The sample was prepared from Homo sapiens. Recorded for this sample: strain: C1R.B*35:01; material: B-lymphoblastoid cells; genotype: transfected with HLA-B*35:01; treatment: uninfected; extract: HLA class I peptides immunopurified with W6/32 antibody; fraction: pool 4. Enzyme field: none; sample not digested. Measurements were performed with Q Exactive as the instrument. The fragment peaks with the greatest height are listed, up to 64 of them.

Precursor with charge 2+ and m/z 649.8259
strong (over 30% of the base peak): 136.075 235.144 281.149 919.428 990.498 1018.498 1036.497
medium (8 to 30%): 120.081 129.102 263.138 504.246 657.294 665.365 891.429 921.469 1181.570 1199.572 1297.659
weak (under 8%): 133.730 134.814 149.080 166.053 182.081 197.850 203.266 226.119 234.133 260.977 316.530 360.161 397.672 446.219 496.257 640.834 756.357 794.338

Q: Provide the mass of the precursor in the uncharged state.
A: Taking the proton mass 1.00728 off the m/z and then multiplying by 2 gives 1297.637 Da.

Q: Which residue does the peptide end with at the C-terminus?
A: The residue is valine (V).

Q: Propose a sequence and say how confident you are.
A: VYDQQREVYV
Reliability: confident, 99%

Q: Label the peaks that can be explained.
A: 136.075 imm(Y), 235.144 a2, 263.138 b2, 281.149 y2, 360.161 b3-H2O, 665.365 y5, 891.429 a7, 919.428 b7, 921.469 y7, 990.498 a8, 1018.498 b8, 1036.497 y8, 1181.570 b9, 1199.572 y9

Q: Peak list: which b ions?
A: b2, b7, b8 and b9.

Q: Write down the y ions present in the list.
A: y2, y5, y7, y8 and y9.

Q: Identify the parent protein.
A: Centrosomal protein of 55 kDa (CEP55, Q53EZ4), residues 186 to 195.

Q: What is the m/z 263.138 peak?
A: m/z 263.138: b2, the first 2 residues (VY), charge 1+.